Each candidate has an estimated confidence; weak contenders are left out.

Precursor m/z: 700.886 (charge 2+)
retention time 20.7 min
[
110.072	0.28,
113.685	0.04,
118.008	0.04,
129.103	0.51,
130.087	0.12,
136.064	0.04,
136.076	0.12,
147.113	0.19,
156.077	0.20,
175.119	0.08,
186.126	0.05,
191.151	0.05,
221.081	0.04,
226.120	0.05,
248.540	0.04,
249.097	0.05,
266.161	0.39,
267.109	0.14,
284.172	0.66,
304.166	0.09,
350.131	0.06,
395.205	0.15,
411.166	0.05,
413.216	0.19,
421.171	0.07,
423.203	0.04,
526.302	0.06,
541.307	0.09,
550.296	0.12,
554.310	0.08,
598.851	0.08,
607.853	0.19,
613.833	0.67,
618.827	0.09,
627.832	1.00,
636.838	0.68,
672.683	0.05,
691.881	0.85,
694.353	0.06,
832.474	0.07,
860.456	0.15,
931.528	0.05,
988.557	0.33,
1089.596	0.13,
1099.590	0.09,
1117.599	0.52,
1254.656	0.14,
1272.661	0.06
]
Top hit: GEYAVRAIKEHK
Estimated confidence: 99%
Modified residues: none
Molecular formula: C62H101N19O18
Calculated mass: 1399.7572 Da
Measured neutral mass: 1399.757 Da
Assigned peaks: 147.113: y1 +K | 284.172: y2 +H | 413.216: y3 +E | 541.307: y4 +K | 607.853: y10++ | 350.131: b3 +GEY | 421.171: b4 +A | 860.456: b8 | 988.557: b9 +K | 1117.599: b10 +E | 1254.656: b11 +H | 627.832: b11++ | 129.103: y1-H2O | 130.087: y1-NH3 | 266.161: y2-H2O | 395.205: y3-H2O | 598.851: y10-H2O++ | 1099.590: b10-H2O | 550.296: b10-H2O++ | 618.827: b11-H2O++ | 691.881: parent-H2O++ | 249.097: int. EH-H2O | 267.109: int. EH | 110.072: immonium H | 136.076: immonium Y

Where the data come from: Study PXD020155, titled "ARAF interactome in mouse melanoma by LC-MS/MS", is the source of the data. The sample was prepared from Mus musculus. Experimental condition: strain: NRAS-mutated mouse melanoma cells; material: cultured melanoma cells; medium: HAM F-12 with 10% fetal bovine serum; extract: anti-ARAF immunoprecipitation, on-bead tryptic digest. For digestion, trypsin was used. The peptide ions were fragmented by HCD; the mass spectrometer was Q Exactive HF-X.